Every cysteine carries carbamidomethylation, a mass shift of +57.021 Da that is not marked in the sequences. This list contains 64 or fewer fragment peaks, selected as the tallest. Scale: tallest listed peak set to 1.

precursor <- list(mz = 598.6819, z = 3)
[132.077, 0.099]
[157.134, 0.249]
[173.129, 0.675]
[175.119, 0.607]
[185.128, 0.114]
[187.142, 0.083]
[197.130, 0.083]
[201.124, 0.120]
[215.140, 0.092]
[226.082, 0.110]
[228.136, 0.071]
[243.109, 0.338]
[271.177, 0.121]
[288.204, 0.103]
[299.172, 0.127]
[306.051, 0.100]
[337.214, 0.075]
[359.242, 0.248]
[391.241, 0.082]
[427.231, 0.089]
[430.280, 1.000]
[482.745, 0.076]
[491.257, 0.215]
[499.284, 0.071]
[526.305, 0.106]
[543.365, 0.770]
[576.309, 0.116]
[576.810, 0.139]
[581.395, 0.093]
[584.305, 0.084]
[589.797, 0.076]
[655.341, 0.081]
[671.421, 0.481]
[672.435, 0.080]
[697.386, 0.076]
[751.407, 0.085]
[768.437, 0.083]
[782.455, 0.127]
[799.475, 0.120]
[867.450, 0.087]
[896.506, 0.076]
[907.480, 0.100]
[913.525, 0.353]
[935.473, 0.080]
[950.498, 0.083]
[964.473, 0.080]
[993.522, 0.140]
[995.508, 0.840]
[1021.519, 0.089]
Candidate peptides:
1. ALNQVELLNQQIAALR - near certain, 99%
Modified residues: none
Formula: C78H136N24O24
Theoretical neutral mass: 1793.0159 Da
Precursor error: +4.4 ppm
Intensity explained: 57%
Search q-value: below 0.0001
Protein match: OmpA family protein (BruAb1_1699, Q57BG6)
Protein positions: 135-150
Species: Brucella abortus
Order not shown by the fragments: A1-L2
Peak assignments:
a2 157.134
y1 175.119
b2 185.128
int(LN) 228.136
int(NQ) 243.109
a3 271.177
y2 288.204
b3 299.172
y3 359.242
b4 427.231
y4 430.280
b5 526.305
y5 543.365
b6 655.341
y6 671.421
b7-NH3 751.407
b7 768.437
y7-NH3 782.455
y7 799.475
y8-NH3 896.506
y8 913.525

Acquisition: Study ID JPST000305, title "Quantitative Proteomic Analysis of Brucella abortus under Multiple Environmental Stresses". Sample from Brucella abortus. The sample: strain: 104-M; material: cells. Cleaved with trypsin. Note that the instrument was Q Exactive.